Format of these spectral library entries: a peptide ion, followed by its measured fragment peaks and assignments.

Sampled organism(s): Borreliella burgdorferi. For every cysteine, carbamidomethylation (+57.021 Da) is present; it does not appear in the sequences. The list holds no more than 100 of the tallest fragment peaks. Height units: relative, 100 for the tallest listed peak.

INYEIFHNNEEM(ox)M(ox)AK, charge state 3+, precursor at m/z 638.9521
- productMz 110.071 y 100 annotation Imm-H
- productMz 120.081 y 27 annotation Imm-F
- productMz 129.102 y 80 annotation y1-H2O
- productMz 130.086 y 26 annotation y1-NH3
- productMz 133.043 y 10
- productMz 136.076 y 44 annotation Imm-Y
- productMz 141.102 y 21
- productMz 147.113 y 40 annotation y1
- productMz 183.113 y 45
- productMz 195.088 y 10
- productMz 200.140 y 28 annotation a2
- productMz 204.134 y 11
- productMz 211.108 y 31 annotation b2-NH3
- productMz 211.120 y 10
- productMz 215.139 y 15
- productMz 218.150 y 27 annotation y2
- productMz 228.135 y 83 annotation b2
- productMz 234.124 y 19
- productMz 234.145 y 9
- productMz 239.114 y 34
- productMz 250.119 y 28
- productMz 257.140 y 9
- productMz 262.119 y 10
- productMz 265.119 y 22
- productMz 273.135 y 10
- productMz 278.114 y 33
- productMz 285.135 y 21
- productMz 290.161 y 9
- productMz 293.114 y 56
- productMz 301.130 y 17
- productMz 301.188 y 10 annotation y3-CH4SO
- productMz 319.112 y 8
- productMz 346.177 y 20
- productMz 364.166 y 32
- productMz 365.186 y 10 annotation y3
- productMz 390.131 y 14
- productMz 406.198 y 14 annotation internal-YEI
- productMz 407.157 y 53 annotation internal-NYE
- productMz 411.729 y 15
- productMz 448.224 y 16 annotation y4-CH4SO
- productMz 475.220 y 12
- productMz 496.763 y 48
- productMz 504.231 y 10
- productMz 520.242 y 13 annotation b4
- productMz 536.232 y 37 annotation y9-CH4SO 2+
- productMz 555.292 y 9
- productMz 568.231 y 54 annotation y9 2+
- productMz 577.266 y 13 annotation y5-CH4SO
- productMz 606.294 y 11
- productMz 609.765 y 18 annotation y10-CH4SO 2+
- productMz 612.311 y 28
- productMz 629.800 y 41
- productMz 641.764 y 23 annotation y10 2+
- productMz 666.307 y 24 annotation y11-CH4SO 2+
- productMz 690.321 y 14
- productMz 698.307 y 18 annotation y11 2+
- productMz 706.312 y 9 annotation y6-CH4SO
- productMz 722.319 y 11
- productMz 730.830 y 26 annotation y12-CH4SO 2+
- productMz 753.821 y 9 annotation y12-H2O 2+
- productMz 756.356 y 11
- productMz 762.830 y 11 annotation y12 2+
- productMz 778.341 y 16
- productMz 780.360 y 21
- productMz 780.864 y 23
- productMz 782.348 y 9
- productMz 804.361 y 11
- productMz 812.361 y 55 annotation y13-CH4SO 2+
- productMz 820.353 y 23 annotation y7-CH4SO
- productMz 829.367 y 12
- productMz 837.382 y 20
- productMz 844.362 y 36 annotation y13 2+
- productMz 852.361 y 11
- productMz 860.872 y 28
- productMz 869.384 y 37 annotation y14-CH4SO 2+
- productMz 879.470 y 11
- productMz 884.358 y 23 annotation y7
- productMz 892.869 y 16 annotation y14-NH3 2+
- productMz 895.433 y 11
- productMz 901.381 y 23 annotation y14 2+
- productMz 901.883 y 28 annotation y14 2+ isotope
- productMz 913.446 y 9
- productMz 915.459 y 12
- productMz 917.368 y 9
- productMz 925.411 y 22
- productMz 934.396 y 64 annotation y8-CH4SO
- productMz 976.533 y 18
- productMz 992.518 y 42
- productMz 993.504 y 11
- productMz 998.395 y 45 annotation y8
- productMz 1007.457 y 17
- productMz 1015.615 y 11
- productMz 1038.495 y 24
- productMz 1050.533 y 15
- productMz 1071.454 y 53 annotation y9-CH4SO
- productMz 1135.454 y 28 annotation y9
- productMz 1139.546 y 20
- productMz 1154.525 y 21
- productMz 1218.522 y 40 annotation y10-CH4SO
- productMz 1282.521 y 23 annotation y10
Confidence in the match: high